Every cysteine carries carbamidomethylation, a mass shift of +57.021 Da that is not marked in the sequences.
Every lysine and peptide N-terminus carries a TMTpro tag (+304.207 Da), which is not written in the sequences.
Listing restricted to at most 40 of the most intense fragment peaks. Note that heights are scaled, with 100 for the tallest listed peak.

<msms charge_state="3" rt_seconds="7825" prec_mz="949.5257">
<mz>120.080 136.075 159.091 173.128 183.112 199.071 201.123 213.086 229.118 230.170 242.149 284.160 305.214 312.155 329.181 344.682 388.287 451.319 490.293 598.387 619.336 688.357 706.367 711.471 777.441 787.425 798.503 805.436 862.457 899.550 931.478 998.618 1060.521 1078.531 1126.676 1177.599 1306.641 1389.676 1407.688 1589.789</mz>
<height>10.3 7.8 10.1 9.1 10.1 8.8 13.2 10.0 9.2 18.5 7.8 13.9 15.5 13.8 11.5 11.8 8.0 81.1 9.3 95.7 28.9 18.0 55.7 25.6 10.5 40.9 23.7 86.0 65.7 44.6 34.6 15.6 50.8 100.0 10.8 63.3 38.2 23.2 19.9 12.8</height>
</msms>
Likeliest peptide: GQESVGSEVETLSIQVTSLFK (firm, 99%)
Precursor error: -0.6 ppm
Share of listed intensity explained: 91%
Bonds covered: 16 of 20
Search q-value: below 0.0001
Protein: Optineurin (Optn, Q8K3K8)
Protein positions: 294-314
Species: Mus musculus
Precursor neutral mass: 2845.555 Da
Annotation: {"1078.531": "b(8)", "598.387": "y(2)", "805.436": "b(5)", "451.319": "y(1)", "862.457": "b(6)", "1177.599": "b(9)", "706.367": "b(4)", "1060.521": "b(8)-18", "899.550": "y(5)", "787.425": "b(5)-18", "1306.641": "b(10)", "931.478": "b(7)-18", "619.336": "b(3)", "711.471": "y(3)", "798.503": "y(4)", "1389.676": "b(11)-18", "1407.688": "b(11)", "688.357": "b(4)-18", "998.618": "y(6)", "305.214": "cleaved tag", "201.123": "internal LS", "1589.789": "b(13)-18", "329.181": "internal SIQ", "1126.676": "y(7)", "777.441": "a(5)", "120.080": "imm(F)", "183.112": "internal LS-18", "490.293": "b(2)", "229.118": "internal EV", "173.128": "internal LS-28", "242.149": "internal IQ"}

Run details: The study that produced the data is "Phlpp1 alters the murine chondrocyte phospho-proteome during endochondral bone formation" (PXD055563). Derived from Mus musculus. Sample conditions: material: chondrocytes; extract: total protein (unenriched); fraction: 09. Protease used: trypsin. Spectra from Orbitrap Fusion Lumos.